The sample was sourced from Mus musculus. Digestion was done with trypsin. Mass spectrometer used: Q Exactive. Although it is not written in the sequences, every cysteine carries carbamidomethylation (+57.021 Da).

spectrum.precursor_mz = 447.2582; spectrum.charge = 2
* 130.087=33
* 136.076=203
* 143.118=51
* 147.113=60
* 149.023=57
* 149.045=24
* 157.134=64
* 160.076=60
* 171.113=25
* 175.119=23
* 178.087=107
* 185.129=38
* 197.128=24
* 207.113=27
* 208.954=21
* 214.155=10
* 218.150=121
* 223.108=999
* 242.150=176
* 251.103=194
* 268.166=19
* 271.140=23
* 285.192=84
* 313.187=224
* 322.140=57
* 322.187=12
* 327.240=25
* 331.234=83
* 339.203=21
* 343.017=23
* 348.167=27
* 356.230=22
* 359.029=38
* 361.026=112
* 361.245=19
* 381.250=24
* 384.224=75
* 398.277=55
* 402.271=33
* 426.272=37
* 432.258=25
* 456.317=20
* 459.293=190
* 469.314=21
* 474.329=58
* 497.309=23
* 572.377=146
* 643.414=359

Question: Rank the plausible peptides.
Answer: SYAIGALAK
Assignment confidence: 99%

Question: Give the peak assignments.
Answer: {"y1-NH3+": 130.09, "imm Y": 136.08, "internal-IG-CO": 143.12, "y1+": 147.11, "internal-AI-CO": 157.13, "internal-IG": 171.11, "internal-AI": 185.13, "y2+": 218.15, "a2+": 223.11, "internal-AIG": 242.15, "b2+": 251.10, "internal-AIGA": 313.19, "b3+": 322.14, "y3+": 331.23, "y4+": 402.27, "y5+": 459.29, "y6+": 572.38, "y7+": 643.41}